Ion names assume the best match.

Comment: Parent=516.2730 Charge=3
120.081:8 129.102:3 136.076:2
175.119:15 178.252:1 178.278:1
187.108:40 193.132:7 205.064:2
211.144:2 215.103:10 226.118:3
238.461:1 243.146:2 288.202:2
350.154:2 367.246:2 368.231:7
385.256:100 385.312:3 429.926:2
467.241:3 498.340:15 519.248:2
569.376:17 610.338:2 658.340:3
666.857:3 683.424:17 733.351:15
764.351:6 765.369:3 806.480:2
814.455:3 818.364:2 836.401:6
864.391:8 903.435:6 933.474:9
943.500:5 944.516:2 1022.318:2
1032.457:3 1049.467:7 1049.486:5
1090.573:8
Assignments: y(1) at 175.119, y(2) at 288.202, y(3) at 385.256, y(3)²⁺ at 193.132, y(4) at 498.340, y(5) at 569.376, y(6) at 683.424, y(7) at 814.455, y(8) at 943.500, y(9) at 1090.573, y(11)²⁺ at 666.857, b(2) at 215.103, b(6) at 733.351, b(7) at 864.391, b(9) at 1049.467, y(3)-H2O at 367.246, y(3)-NH3 at 368.231, y(11)-NH3²⁺ at 658.340, b(9)-NH3 at 1032.457, a(2) at 187.108, a(7) at 836.401, internal-IP at 211.144, internal-NK at 243.146, immonium F at 120.081
Best hit: DVNKFEMNAIPLR
Probability correct: 0.99
Elemental formula: C68H111N19O20S | Backbone bonds with an ion: 10 of 12 | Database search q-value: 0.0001 | Taxon: Trichoplusia ni | Neutral mass: 1545.797 Da | Order taken from the database: D1-V2, N3-K4

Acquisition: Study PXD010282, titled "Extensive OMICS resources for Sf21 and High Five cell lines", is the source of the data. Organisms in this study: Spodoptera frugiperda and Trichoplusia ni. The sample: strain: High Five; material: cells; extract: tryptic peptides, high pH reversed-phase prefractionated; method: MaxQuant Andromeda peak list, HCD FTMS. Cleavage enzyme: trypsin. Multiply charged fragments may be listed at their singly charged m/z, since the data were charge-deconvoluted.